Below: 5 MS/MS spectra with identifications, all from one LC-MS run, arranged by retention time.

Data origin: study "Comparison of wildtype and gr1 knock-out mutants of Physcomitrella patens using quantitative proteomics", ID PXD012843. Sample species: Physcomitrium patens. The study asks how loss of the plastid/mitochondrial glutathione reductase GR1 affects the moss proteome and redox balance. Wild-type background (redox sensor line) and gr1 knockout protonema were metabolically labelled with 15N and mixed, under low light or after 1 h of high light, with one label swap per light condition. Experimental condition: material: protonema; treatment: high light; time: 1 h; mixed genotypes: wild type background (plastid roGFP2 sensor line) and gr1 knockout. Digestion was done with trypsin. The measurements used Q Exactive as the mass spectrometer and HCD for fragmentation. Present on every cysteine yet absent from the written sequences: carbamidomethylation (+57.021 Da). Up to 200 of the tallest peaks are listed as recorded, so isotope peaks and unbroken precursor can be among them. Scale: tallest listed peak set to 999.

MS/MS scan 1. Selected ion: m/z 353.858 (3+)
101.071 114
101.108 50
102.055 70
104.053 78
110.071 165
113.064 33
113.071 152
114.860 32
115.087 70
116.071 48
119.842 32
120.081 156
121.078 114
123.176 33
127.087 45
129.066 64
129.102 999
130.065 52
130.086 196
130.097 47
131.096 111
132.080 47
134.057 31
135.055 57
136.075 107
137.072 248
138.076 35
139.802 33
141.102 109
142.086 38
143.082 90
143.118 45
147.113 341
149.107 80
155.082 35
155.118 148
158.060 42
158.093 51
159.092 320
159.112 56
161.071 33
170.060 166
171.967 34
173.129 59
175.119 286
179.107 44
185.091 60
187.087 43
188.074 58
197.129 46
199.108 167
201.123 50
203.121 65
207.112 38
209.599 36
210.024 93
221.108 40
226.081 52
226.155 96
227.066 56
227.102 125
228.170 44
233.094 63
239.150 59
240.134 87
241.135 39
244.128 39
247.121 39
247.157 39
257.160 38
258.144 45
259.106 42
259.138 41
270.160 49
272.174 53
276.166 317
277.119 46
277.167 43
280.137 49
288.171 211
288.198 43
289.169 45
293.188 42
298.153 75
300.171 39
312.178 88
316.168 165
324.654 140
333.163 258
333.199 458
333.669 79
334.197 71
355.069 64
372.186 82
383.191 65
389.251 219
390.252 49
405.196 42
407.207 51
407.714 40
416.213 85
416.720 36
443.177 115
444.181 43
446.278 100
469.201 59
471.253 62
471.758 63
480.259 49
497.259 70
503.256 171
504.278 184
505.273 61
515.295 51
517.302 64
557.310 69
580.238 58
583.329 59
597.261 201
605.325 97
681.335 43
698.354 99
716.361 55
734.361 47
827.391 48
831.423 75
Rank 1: KQDNQIWK, fairly high, 90%
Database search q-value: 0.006
Ion assignments:
| m/z | ion |
|---|---|
| 101.071 | imm. Q |
| 101.108 | a1 |
| 120.081 | b2-H2O 2+ |
| 129.102 | y1-H2O |
| 130.086 | y1-NH3 |
| 147.113 | y1 |
| 159.092 | imm. W |
| 239.150 | b2-H2O |
| 240.134 | b2-NH3 |
| 257.160 | b2 |
| 316.168 | y2-NH3 |
| 333.199 | y2 |
| 372.186 | b3 |
| 446.278 | y3 |
| 469.201 | b4-NH3 |
| 557.310 | y4-NH3 |
| 597.261 | b5-NH3 |

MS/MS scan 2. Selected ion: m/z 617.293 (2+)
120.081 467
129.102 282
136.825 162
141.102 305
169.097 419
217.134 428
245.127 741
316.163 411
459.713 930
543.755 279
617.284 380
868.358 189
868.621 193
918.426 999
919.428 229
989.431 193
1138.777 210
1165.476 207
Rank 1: FPAPASESDANK, fairly high, 90%
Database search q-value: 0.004
Ion assignments:
| m/z | ion |
|---|---|
| 120.081 | imm. F |
| 129.102 | y1-H2O |
| 141.102 | int(PA-CO) |
| 169.097 | int(PA) |
| 217.134 | a2 |
| 245.127 | b2 |
| 316.163 | b3 |
| 459.713 | y9 2+ |
| 543.755 | y11 2+ |
| 918.426 | y9 |
| 919.428 | y9 13C |
| 989.431 | y10 |

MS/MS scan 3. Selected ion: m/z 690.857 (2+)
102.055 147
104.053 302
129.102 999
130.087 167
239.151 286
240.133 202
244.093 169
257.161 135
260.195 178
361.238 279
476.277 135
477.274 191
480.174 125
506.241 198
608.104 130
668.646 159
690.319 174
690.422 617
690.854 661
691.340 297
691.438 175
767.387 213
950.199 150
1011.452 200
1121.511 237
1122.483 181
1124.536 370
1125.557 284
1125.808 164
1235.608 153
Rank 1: KQIEDYSQEIK, fairly high, 90%
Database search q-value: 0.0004
Ion assignments:
| m/z | ion |
|---|---|
| 102.055 | imm. E |
| 129.102 | y1-H2O |
| 130.087 | y1-NH3 |
| 239.151 | b2-H2O |
| 240.133 | b2-NH3 |
| 257.161 | b2 |
| 260.195 | y2 |
| 506.241 | y8 2+ |
| 690.854 | precursor 2+ |
| 767.387 | y6 |
| 1011.452 | y8 |
| 1121.511 | b9 |
| 1124.536 | y9 |

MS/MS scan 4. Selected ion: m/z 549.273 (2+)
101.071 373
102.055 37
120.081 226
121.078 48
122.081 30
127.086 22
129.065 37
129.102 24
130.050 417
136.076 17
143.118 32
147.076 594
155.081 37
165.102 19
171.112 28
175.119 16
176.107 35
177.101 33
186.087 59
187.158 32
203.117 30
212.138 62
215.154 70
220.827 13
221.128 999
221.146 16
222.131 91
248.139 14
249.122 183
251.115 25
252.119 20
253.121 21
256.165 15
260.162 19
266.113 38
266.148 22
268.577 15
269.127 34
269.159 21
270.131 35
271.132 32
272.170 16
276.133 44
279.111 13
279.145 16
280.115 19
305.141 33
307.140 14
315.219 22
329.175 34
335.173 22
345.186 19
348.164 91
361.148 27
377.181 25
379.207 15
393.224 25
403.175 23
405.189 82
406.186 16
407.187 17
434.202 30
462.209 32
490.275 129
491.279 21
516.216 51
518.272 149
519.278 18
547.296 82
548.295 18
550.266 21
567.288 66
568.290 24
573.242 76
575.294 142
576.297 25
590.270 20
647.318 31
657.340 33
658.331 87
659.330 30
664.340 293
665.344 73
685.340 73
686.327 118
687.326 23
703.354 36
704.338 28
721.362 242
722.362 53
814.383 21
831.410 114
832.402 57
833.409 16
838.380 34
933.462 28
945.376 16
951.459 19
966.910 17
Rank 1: KTM(ox)GLDNFR, fairly high, 90%
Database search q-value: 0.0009
Ion assignments:
| m/z | ion |
|---|---|
| 120.081 | imm. F |
| 175.119 | y1 |
| 212.138 | b2-H2O |
| 276.133 | y4 2+ |
| 377.181 | b3 |
| 434.202 | b4 |
| 547.296 | b5 |
| 548.295 | b5 13C |
| 647.318 | y5-NH3 |
| 664.340 | y5 |
| 665.344 | y5 13C |
| 703.354 | y6-H2O |
| 704.338 | y6-NH3 |
| 721.362 | y6 |
| 722.362 | y6 13C |

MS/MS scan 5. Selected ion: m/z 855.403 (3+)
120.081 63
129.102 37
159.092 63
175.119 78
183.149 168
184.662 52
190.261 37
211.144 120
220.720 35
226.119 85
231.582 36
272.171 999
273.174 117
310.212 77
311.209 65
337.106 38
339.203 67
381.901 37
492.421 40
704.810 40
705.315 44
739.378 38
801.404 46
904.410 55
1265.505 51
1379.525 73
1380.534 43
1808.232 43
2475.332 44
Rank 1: GAPIVAEYLGGAVTCDAYHMTDPR, fairly high, 90%
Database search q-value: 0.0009
Ion assignments:
| m/z | ion |
|---|---|
| 175.119 | y1 |
| 183.149 | int(PI-CO) |
| 211.144 | int(PI) |
| 226.119 | b3 |
| 272.171 | y2 |
| 273.174 | y2 13C |
| 310.212 | int(PIV) |
| 311.209 | a4 |
| 339.203 | b4 |
| 1265.505 | y10 |